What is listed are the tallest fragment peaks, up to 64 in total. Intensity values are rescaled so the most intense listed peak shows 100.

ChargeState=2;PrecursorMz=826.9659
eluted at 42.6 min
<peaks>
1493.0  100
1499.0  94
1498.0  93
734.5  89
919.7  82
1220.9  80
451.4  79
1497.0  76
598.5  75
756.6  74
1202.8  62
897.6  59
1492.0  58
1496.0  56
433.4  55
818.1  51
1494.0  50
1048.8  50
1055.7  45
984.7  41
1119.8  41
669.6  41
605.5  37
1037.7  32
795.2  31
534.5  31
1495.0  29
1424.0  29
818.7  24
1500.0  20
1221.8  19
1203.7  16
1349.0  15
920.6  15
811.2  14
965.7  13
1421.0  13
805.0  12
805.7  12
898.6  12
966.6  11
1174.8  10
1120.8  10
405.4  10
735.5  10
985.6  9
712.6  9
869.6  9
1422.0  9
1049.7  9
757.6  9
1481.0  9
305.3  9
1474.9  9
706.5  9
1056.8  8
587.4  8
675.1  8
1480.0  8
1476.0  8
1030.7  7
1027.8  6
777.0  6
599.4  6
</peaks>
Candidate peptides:
* (tmtpro)-QTAEYSAFK(tmtpro) (0.99)
Elemental formula: C63[13C]14H119N13[15N]4O22; Cleavages seen: 8 of 8; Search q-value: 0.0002; Species: Homo sapiens; Order not fixed by the main ion series: none
Fragment annotation: 451.4 y1 | 598.5 y2 | 669.6 y3 | 756.6 y4 | 919.7 y5 | 1048.8 y6 | 1119.8 y7 | 1220.9 y8 | 433.4 b1 | 534.5 b2 | 605.5 b3 | 734.5 b4 | 897.6 b5 | 984.7 b6 | 1055.7 b7 | 1202.8 b8 | 1030.7 y6-18 | 587.4 b3-18 | 1037.7 b7-18 | 405.4 a1 | 706.5 a4 | 869.6 a5 | 1027.8 a7 | 818.1 prec-18^2 | 599.4 y2+i | 735.5 b4+i | 757.6 y4+i | 898.6 b5+i | 920.6 y5+i | 985.6 b6+i | 1049.7 y6+i | 1056.8 b7+i | 1120.8 y7+i | 1221.8 y8+i

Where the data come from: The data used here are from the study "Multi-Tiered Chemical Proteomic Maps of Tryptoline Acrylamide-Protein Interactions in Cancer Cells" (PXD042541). In terms of species, the sample is from Homo sapiens. The sample: strain: Ramos; material: cells. Cleaved with trypsin. Which fragmentation method? CID. Fragment tolerance: 0.5 m/z.